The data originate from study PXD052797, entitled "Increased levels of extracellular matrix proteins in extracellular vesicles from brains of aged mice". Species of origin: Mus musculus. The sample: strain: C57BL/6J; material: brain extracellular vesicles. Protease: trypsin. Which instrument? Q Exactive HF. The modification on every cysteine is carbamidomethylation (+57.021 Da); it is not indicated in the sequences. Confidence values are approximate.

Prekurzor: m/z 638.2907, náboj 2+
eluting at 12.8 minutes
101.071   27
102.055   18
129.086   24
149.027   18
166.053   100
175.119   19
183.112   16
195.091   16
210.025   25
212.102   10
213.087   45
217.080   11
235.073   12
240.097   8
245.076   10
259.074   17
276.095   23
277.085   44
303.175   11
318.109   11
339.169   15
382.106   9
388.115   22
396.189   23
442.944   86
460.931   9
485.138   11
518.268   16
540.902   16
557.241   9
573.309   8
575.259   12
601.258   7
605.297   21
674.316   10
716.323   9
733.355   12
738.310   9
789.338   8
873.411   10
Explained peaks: 175.119 y1; 303.175 y2; 518.268 y4; 605.297 y5; 733.355 y6; 339.169 b3; 396.189 b4; 716.323 y6-NH3; 873.411 y8-CH4SO; 183.112 a2; 101.071 immonium Q
Top candidate: [Gln->pyro-Glu]-QVQGM[Oxidation]QSSQQR [0.99]
Mods: cyclisation to pyroglutamate on the N-terminus and oxidation on M5
Elemental formula: C49H82N18O20S
Calculated mass: 1274.5673 Da
Precursor error: -0.4 ppm
Matched intensity: 23%
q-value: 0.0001